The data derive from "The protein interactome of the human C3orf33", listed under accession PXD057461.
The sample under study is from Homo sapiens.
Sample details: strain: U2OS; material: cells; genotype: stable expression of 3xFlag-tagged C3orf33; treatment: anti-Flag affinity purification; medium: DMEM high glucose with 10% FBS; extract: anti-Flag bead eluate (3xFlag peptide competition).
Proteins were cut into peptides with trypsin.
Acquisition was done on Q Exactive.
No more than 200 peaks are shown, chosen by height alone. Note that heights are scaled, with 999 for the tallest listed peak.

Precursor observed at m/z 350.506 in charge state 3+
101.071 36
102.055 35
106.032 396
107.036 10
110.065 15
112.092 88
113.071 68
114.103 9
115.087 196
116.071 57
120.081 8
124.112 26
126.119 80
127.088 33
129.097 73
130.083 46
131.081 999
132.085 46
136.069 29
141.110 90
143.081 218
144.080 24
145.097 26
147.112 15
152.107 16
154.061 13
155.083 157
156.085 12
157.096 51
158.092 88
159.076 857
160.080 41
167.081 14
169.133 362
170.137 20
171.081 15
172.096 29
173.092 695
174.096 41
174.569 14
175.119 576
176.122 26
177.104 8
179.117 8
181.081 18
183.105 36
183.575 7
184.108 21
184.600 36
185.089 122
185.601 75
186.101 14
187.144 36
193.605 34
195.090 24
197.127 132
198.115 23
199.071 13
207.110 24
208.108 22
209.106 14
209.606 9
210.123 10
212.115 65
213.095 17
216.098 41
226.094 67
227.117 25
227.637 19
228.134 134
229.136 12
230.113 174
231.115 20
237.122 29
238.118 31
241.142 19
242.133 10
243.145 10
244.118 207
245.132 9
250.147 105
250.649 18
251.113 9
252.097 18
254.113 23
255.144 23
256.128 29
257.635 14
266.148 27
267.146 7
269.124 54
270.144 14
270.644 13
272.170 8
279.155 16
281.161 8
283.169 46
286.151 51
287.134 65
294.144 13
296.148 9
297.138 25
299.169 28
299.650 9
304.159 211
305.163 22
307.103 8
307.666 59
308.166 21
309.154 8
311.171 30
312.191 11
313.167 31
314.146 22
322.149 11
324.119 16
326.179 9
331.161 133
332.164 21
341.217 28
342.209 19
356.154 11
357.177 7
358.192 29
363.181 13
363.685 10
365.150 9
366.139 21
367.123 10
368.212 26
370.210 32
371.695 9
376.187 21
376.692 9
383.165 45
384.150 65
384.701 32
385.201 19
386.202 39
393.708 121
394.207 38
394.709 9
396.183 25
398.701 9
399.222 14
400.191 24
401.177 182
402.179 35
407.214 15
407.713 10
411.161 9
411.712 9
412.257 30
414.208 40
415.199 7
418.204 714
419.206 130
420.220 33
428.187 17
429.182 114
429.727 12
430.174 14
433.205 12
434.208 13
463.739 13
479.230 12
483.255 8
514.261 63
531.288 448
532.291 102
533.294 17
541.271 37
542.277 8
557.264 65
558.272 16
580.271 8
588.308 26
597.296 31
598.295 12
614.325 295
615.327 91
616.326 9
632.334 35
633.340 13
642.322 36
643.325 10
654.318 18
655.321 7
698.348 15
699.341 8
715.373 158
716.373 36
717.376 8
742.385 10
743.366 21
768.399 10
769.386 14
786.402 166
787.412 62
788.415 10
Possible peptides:
1) QTGMTLNER	99%
PTMs: none; Formula: C41H72N14O16S; Calculated mass: 1048.4971 Da; Bond coverage: 7 of 8; Protein match: UAP56-interacting factor (FYTTD1, Q96QD9); Position in protein: 286-294; Taxon: Homo sapiens; Measured neutral mass: 1048.496 Da; Stretches of unproven order: Q1-T2
Assigned peaks: 101.07 is a1, 102.06 is imm(E), 158.09 is y1-NH3, 175.12 is y1, 176.12 is y1 isotope, 230.11 is b2, 231.12 is b2 isotope, 257.64 is y4-NH3++, 266.15 is y4++, 269.12 is b3-H2O, 286.15 is y2-H2O, 287.13 is b3, 304.16 is y2, 305.16 is y2 isotope, 307.67 is y5-H2O++, 308.17 is y5-H2O++ isotope, 357.18 is LNE internal, 400.19 is y3-H2O, 401.18 is y3-NH3, 402.18 is y3-NH3 isotope, 418.20 is y3, 419.21 is y3 isotope, 514.26 is y4-NH3, 531.29 is y4, 532.29 is y4 isotope, 533.29 is y4 2nd isotope, 614.33 is y5-H2O, 615.33 is y5-H2O isotope, 616.33 is y5-H2O 2nd isotope, 632.33 is y5, 633.34 is y5 isotope